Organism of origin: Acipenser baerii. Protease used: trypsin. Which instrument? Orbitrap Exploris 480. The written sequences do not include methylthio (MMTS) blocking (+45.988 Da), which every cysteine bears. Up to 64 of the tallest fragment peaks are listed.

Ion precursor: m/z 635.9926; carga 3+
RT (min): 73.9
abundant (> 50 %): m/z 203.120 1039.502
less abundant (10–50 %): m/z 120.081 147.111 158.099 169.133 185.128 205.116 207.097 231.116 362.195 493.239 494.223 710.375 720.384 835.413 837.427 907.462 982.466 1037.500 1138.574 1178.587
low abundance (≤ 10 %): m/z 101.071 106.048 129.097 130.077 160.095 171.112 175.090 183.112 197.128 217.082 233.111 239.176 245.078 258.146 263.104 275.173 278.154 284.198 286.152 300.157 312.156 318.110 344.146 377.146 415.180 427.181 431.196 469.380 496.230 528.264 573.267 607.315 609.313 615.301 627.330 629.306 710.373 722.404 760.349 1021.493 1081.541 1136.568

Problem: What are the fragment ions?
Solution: y1+ (147.111), y2+ (275.173), y4+ (493.239), y6+ (720.384), y7+ (835.413), y8+ (982.466), y9+ (1081.541), y10+ (1178.587), b2+ (185.128), b3+ (284.198), b5+ (528.264), b6+ (627.330), y2-NH3+ (258.146), b6-H2O+ (609.313), b7-H2O+ (710.373), internal VDE (344.146), internal FDN (377.146), internal AVDE (415.180), internal PVFDN (573.267), imm(Q) (101.071), imm(F) (120.081)

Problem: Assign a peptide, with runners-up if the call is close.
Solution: IAVDEVTPVFDNIMSQK [0.99]

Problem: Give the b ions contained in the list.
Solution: b2, b3, b5 and b6.

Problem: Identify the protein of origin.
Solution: Cathepsin D (EOD39_3735, A0A662YZR2, Acipenser ruthenus), residues 171 to 187 (not unique: other genes encoding it, 2).

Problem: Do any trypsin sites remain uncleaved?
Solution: None were missed.